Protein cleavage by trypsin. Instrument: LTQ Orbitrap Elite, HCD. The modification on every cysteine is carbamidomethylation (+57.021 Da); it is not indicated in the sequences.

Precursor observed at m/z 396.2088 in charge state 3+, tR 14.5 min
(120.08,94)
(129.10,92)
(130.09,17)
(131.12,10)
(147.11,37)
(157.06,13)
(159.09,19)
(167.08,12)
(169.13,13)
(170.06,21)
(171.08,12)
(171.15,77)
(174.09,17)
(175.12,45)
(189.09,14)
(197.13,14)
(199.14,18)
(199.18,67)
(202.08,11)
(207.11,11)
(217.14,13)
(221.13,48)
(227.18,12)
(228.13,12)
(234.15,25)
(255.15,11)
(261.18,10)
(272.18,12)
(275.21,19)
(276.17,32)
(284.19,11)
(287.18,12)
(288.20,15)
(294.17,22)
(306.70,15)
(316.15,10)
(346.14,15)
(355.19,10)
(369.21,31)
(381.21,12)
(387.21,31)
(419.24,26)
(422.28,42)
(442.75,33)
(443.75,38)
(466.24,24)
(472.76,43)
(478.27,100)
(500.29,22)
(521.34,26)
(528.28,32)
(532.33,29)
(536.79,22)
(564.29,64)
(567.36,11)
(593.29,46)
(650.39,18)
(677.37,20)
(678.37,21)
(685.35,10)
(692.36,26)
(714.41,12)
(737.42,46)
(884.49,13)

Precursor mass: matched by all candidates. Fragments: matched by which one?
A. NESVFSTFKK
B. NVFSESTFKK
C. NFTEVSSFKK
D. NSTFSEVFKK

Option D.

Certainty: 0.99
Fragment ions: 120.08: F immonium | 129.10: y1-H2O+ | 130.09: y1-NH3+ | 147.11: y1+ | 174.09: a2+ | 202.08: b2+ | 261.18: y4++ | 275.21: y2+ | 316.15: int SEV | 369.21: y6++ | 422.28: y3+ | 442.75: y7++ | 521.34: y4+ | 528.28: y9-NH3++ | 536.79: y9++ | 650.39: y5+ | 737.42: y6+ | 884.49: y7+